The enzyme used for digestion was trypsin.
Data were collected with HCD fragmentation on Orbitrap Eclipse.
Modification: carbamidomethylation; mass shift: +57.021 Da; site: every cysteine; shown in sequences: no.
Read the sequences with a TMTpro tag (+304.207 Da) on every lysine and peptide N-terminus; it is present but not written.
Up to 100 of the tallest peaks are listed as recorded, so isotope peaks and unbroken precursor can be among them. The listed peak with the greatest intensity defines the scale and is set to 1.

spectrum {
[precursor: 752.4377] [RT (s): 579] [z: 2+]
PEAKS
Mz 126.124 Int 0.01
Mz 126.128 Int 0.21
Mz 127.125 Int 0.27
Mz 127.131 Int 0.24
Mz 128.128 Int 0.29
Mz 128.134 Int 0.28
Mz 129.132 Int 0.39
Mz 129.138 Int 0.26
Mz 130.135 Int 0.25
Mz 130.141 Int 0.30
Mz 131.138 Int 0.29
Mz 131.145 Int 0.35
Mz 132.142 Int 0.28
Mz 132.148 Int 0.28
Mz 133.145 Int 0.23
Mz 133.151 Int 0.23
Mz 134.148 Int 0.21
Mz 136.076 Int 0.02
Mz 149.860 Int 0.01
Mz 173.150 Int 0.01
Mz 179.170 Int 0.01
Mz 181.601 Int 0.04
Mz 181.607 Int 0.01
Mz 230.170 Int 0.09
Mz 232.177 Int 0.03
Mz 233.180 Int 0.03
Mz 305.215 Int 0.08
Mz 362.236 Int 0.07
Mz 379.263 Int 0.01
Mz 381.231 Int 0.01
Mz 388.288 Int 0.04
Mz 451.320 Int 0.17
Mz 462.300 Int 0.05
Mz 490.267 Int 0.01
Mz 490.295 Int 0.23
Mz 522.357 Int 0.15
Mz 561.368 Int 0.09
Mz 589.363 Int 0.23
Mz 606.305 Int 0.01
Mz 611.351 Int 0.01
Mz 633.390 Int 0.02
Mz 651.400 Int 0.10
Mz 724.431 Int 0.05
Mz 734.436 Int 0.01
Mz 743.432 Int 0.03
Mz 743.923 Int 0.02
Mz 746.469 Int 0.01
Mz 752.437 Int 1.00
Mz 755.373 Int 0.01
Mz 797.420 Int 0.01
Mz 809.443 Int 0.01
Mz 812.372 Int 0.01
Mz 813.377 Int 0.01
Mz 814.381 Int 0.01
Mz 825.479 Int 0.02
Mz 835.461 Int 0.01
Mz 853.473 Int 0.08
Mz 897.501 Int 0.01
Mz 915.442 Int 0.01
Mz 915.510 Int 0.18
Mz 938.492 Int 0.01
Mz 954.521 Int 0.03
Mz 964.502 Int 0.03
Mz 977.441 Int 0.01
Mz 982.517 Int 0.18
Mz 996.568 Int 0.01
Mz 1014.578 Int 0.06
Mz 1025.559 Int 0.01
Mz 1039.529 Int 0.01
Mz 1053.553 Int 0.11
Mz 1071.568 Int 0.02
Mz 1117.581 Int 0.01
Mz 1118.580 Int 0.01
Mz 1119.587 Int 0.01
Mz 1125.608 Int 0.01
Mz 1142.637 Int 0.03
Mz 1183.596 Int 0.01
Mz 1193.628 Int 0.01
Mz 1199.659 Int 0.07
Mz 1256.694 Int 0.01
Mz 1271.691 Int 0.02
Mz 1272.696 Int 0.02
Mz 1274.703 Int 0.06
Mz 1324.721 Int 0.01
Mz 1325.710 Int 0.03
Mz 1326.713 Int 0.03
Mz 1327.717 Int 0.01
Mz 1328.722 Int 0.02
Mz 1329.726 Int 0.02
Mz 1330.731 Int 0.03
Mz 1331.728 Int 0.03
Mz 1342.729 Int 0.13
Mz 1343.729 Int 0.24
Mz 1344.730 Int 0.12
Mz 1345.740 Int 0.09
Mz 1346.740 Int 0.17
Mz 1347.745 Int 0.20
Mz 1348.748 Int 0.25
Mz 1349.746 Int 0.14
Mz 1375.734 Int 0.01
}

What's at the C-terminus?
Residue: lysine (K).

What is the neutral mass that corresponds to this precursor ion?
1502.861 Da, found by subtracting 1.00728 from the m/z and multiplying the difference by 2.

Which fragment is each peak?
* 451.320 = y1 +K
* 522.357 = y2 +A
* 651.400 = y3 +E
* 915.510 = y5 +YT
* 1014.578 = y6 +V
* 1142.637 = y7 +Q
* 362.236 = b1 +G
* 490.295 = b2 +Q
* 589.363 = b3 +V
* 853.473 = b5 +YT
* 982.517 = b6 +E
* 1053.553 = b7 +A
* 633.390 = y3-18
* 734.436 = y4-18
* 897.501 = y5-18
* 996.568 = y6-18
* 1125.608 = y7-17
* 835.461 = b5-18
* 964.502 = b6-18
* 462.300 = a2
* 561.368 = a3
* 825.479 = a5
* 954.521 = a6
* 1025.559 = a7
* 743.432 = parent-18^2
* 743.923 = parent-17^2
* 752.437 = parent^2
* 136.076 = Imm-Y
* 305.215 = intact tag
* 126.124 = tag reporter
* 126.128 = tag reporter
* 127.125 = tag reporter
* 127.131 = tag reporter
* 128.128 = tag reporter
* 128.134 = tag reporter
* 129.132 = tag reporter
* 129.138 = tag reporter
* 130.135 = tag reporter
* 130.141 = tag reporter
* 131.138 = tag reporter
* 131.145 = tag reporter
* 132.142 = tag reporter
* 132.148 = tag reporter
* 133.145 = tag reporter
* 133.151 = tag reporter
* 134.148 = tag reporter

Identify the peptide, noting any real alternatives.
GQVYTEAK
Confidence: 0.99
Other possibilities: none

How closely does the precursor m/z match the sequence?
Referenced to the computed m/z of 752.4368, the error is +1.2 ppm.

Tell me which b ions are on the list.
b1, b2, b3, b5, b6 and b7.

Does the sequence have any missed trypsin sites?
Missed cleavages: none.

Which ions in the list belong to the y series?
y1, y2, y3, y5, y6 and y7.